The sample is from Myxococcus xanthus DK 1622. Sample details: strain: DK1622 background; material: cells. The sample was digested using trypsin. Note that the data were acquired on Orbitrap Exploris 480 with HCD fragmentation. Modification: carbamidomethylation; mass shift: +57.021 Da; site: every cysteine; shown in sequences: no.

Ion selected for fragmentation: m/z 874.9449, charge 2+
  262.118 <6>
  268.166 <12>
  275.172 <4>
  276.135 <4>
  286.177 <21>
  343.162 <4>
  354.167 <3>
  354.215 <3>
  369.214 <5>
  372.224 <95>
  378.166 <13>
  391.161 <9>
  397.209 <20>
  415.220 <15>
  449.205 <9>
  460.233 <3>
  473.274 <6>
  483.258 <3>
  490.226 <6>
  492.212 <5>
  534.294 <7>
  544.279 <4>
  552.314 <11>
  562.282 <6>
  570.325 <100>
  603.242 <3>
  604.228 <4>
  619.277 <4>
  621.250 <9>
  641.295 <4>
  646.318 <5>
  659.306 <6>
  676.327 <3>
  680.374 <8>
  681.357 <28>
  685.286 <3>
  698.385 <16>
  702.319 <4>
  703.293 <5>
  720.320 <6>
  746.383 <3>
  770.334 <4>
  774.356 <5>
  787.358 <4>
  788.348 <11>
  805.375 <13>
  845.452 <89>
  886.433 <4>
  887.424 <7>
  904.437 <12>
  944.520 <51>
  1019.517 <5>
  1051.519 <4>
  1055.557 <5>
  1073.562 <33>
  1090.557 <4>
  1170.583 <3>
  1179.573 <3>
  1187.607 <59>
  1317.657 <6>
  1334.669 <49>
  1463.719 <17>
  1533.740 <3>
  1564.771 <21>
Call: AITEFNEVFQPTPGAK
Match probability: 0.99
Elemental formula: C80H121N19O25
Monoisotopic mass: 1747.8781 Da
Bonds covered: 12 of 15
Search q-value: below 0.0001
Taxon: Myxococcus xanthus
Explained peaks:
int(FN) 262.118
b3-H2O 268.166
y3 275.172
int(FQ) 276.135
b3 286.177
int(NEV) 343.162
y4-H2O 354.215
y4 372.224
int(TEF) 378.166
int(EFN) 391.161
b4-H2O 397.209
b4 415.220
y5 473.274
int(TEFN) 492.212
a5 534.294
b5-H2O 544.279
y6-H2O 552.314
b5 562.282
y6 570.325
b6-NH3 659.306
b6 676.327
y7-H2O 680.374
y7-NH3 681.357
y7 698.385
b7-H2O 787.358
b7-NH3 788.348
b7 805.375
y8 845.452
b8-H2O 886.433
b8-NH3 887.424
b8 904.437
y9 944.520
b9 1051.519
y10-H2O 1055.557
y10 1073.562
y11-NH3 1170.583
b10 1179.573
y11 1187.607
y12-NH3 1317.657
y12 1334.669
y13 1463.719
y14 1564.771